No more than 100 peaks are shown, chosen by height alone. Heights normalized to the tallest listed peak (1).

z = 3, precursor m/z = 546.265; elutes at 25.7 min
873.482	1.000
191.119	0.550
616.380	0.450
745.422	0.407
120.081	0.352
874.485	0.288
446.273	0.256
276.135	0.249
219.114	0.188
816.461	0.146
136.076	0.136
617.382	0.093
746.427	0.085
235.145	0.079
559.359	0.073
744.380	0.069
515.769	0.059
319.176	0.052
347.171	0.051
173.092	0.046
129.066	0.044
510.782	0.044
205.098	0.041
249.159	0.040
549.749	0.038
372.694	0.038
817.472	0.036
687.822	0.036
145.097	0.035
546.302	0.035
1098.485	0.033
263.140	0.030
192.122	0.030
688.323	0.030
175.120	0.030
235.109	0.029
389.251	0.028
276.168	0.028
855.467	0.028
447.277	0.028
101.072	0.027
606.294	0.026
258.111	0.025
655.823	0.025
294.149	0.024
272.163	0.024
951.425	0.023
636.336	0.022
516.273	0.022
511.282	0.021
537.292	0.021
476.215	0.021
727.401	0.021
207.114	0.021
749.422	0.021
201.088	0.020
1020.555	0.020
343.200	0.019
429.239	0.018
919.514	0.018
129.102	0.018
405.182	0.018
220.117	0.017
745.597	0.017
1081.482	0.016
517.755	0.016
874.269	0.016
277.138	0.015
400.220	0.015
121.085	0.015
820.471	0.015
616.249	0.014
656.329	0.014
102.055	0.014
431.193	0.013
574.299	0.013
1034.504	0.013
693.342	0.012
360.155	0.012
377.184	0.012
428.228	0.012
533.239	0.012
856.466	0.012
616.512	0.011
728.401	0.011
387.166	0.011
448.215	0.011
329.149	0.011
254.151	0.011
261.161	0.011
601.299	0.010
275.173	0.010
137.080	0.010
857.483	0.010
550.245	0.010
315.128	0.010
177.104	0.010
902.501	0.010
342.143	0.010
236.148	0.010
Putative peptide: YVYLFEEGRADM[Oxidation]K (99%)
Molecular formula: C74H109N17O23S | Cleavages seen: 6 of 12 | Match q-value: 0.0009 | Source protein: Pyruvate, phosphate dikinase (SAMN02745219_00017, A0A1M6A5N3) | Location: 6-18 | Observed mass: 1635.773 Da | Residues whose order the peaks leave open: Y1-V2, G8-D11, M12-K13
Identified fragments:
m/z 294.149: y2
m/z 693.342: y6
m/z 347.171: y6 2+
m/z 951.425: y8
m/z 476.215: y8 2+
m/z 1098.485: y9
m/z 549.749: y9 2+
m/z 606.294: y10 2+
m/z 687.822: y11 2+
m/z 263.140: b2
m/z 129.102: y1-H2O
m/z 1081.482: y9-NH3
m/z 655.823: y11-CH4SO 2+
m/z 235.145: a2
m/z 102.055: Imm-E
m/z 120.081: Imm-F
m/z 136.076: Imm-Y
m/z 121.085: Imm-F M+1
m/z 137.080: Imm-Y M+1
m/z 236.148: a2 M+1
m/z 550.245: y9 2+ M+1
m/z 656.329: y11-CH4SO 2+ M+1
m/z 688.323: y11 2+ M+1

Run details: Sample source (organism): Desulfofundulus sp. TPOSR. Digestion of the proteins employed trypsin. Fragmentation by HCD; spectra measured on Orbitrap Exploris 480.